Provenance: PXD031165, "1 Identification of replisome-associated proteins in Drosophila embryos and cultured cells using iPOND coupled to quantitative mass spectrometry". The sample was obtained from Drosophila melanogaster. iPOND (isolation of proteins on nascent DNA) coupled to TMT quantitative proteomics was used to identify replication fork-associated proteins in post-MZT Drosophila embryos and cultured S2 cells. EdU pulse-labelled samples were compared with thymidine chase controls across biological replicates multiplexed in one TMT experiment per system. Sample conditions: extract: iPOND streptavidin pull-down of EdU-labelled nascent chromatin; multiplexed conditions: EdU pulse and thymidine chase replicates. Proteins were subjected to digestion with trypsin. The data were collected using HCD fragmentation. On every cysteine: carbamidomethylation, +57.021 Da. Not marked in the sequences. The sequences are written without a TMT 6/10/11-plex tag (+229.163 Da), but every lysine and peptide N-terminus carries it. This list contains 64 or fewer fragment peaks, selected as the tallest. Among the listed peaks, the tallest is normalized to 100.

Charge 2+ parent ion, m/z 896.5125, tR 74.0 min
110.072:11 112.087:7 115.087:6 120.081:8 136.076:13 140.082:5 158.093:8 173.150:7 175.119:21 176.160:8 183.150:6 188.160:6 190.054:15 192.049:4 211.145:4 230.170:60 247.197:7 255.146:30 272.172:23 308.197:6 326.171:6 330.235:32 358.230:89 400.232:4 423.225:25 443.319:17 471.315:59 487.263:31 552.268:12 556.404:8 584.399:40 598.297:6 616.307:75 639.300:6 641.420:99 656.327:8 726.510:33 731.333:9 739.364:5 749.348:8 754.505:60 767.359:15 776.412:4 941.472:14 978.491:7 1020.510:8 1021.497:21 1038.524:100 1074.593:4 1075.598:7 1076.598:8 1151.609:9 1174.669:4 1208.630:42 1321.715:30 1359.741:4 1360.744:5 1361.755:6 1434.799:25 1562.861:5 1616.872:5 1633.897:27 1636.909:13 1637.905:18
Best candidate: QLLGLPPLDESQPR, probability 0.99
Chemical formula: C77[13C]4H135N20[15N]O24
Precursor mass error: +0.6 ppm
Share of listed intensity explained: 81%
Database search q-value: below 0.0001
Measured neutral mass: 1791.010 Da
Stretches of unproven order: P7-L8
Fragment assignments:
112.087	R-NH3 immonium
158.093	y1-NH3
175.119	y1
183.150	internal LP-CO
211.145	internal LP
230.170	intact tag
255.146	y2-NH3
272.172	y2
308.197	internal LPP
326.171	internal PLD
330.235	a1
358.230	b1
400.232	y3
423.225	internal PPLD
443.319	a2
471.315	b2
487.263	y4
552.268	internal PPLDE
556.404	a3
584.399	b3
598.297	y5-H2O
616.307	y5
639.300	internal PPLDES
641.420	b4
726.510	a5
731.333	y6
754.505	b5
941.472	y8
1020.510	y9-H2O
1021.497	y9-NH3
1038.524	y9
1151.609	y10
1208.630	y11
1321.715	y12
1434.799	y13